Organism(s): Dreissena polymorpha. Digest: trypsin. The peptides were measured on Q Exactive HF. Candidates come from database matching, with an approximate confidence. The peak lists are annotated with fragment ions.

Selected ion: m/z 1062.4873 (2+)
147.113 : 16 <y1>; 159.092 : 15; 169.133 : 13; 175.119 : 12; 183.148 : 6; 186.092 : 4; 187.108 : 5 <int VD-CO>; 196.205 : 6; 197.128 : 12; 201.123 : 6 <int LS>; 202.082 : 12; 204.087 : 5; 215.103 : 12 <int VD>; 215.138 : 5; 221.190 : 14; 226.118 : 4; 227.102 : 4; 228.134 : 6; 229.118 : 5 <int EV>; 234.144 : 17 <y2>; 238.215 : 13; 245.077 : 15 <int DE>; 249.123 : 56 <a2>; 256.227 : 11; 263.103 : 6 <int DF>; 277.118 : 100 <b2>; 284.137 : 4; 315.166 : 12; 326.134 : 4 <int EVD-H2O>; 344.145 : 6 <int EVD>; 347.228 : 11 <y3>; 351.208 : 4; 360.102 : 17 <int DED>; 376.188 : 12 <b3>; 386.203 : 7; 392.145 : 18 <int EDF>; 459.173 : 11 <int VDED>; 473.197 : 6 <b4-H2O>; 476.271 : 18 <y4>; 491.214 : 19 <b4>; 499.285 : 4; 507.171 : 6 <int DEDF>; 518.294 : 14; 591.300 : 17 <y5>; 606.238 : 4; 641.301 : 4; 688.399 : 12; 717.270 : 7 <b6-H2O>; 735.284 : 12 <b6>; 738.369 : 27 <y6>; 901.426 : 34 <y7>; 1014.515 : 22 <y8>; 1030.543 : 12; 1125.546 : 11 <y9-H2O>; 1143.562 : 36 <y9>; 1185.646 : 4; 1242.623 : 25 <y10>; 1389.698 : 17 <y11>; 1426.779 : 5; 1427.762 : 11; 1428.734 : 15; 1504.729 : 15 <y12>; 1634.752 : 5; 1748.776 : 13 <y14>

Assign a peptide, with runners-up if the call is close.
* FEVDEDFVELYFDELSK 0.99

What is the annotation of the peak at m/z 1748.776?
The ion observed at m/z 1748.776 is y14. It represents the last 14 residues (DEDFVELYFDELSK), charge 1+.

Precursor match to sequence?
Against the calculated m/z of 1062.4884, the error is -1.1 ppm.